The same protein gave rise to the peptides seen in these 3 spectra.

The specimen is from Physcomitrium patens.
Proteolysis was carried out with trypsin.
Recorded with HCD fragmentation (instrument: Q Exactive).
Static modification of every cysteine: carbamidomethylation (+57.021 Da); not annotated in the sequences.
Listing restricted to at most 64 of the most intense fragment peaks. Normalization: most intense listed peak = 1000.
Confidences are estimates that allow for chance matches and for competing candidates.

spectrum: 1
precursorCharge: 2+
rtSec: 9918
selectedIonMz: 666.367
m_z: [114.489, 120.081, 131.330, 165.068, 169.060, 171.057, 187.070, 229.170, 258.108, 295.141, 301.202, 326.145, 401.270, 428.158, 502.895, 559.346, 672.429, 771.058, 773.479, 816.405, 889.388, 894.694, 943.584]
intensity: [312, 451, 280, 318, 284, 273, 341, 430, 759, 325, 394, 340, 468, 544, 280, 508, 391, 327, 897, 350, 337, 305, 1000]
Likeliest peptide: EGAMGLTLGELLK
P(correct): 99%
Ion assignments:
  559.346 y5
  672.429 y6
  773.479 y7
  943.584 y9
  187.070 b2
  258.108 b3
  169.060 b2-H2O
  428.158 b5-H2O

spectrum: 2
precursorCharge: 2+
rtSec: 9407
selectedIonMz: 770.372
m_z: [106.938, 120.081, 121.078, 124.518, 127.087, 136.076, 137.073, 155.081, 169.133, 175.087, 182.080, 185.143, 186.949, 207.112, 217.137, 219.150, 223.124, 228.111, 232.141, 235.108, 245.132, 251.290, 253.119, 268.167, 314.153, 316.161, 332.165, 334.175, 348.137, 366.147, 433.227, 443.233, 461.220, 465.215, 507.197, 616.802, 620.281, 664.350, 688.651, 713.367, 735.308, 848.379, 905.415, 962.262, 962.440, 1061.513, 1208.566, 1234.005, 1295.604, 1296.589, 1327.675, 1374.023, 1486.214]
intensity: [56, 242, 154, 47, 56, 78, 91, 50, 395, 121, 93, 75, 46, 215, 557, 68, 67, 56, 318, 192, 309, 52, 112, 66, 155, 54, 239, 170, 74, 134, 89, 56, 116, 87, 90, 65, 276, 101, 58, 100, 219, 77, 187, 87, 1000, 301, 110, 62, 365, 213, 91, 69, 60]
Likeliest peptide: IMSFVGGIDLCDGR
P(correct): 99%
Ion assignments:
  232.141 y2
  507.197 y4
  620.281 y5
  735.308 y6
  905.415 y8
  962.440 y9
  1061.513 y10
  1208.566 y11
  1295.604 y12
  245.132 b2
  332.165 b3
  314.153 b3-H2O
  461.220 b4-H2O
  217.137 a2
  207.112 internal SF-CO
  235.108 internal SF
  334.175 internal SFV
  348.137 internal MSF-H2O
  366.147 internal MSF
  465.215 internal MSFV
  120.081 imm(F)

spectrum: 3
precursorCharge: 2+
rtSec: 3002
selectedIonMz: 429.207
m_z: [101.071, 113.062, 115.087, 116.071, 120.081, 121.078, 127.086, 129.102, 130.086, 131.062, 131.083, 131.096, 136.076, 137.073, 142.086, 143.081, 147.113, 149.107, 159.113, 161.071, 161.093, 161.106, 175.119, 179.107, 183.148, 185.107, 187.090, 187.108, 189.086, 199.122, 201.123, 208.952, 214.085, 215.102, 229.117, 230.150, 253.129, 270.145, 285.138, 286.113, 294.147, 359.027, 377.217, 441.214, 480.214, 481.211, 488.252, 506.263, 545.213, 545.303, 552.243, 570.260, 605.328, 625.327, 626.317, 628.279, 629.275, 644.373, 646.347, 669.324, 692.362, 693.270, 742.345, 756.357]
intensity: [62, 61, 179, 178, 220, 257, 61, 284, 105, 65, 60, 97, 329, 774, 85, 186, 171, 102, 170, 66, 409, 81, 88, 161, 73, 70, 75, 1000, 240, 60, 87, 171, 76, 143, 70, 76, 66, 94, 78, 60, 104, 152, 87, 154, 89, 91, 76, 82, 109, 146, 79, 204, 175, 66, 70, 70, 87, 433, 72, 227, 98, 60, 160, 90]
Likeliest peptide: TSVEFM[Oxidation]K
P(correct): 99%
Ion assignments:
  147.113 y1
  294.147 y2
  441.214 y3
  570.260 y4
  669.324 y5
  756.357 y6
  189.086 b2
  129.102 y1-H2O
  130.086 y1-NH3
  230.150 y2-CH4SO
  377.217 y3-CH4SO
  506.263 y4-CH4SO
  552.243 y4-H2O
  605.328 y5-CH4SO
  692.362 y6-CH4SO
  270.145 b3-H2O
  161.093 a2
  120.081 imm(F)

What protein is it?
Phospholipase D (LOC112287898, A9S9E2).

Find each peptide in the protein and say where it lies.
EGAMGLTLGELLK (247-259), TSVEFMK (277-283), IMSFVGGIDLCDGR (352-365).

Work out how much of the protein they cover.
They cover 34 of 804 residues (4%).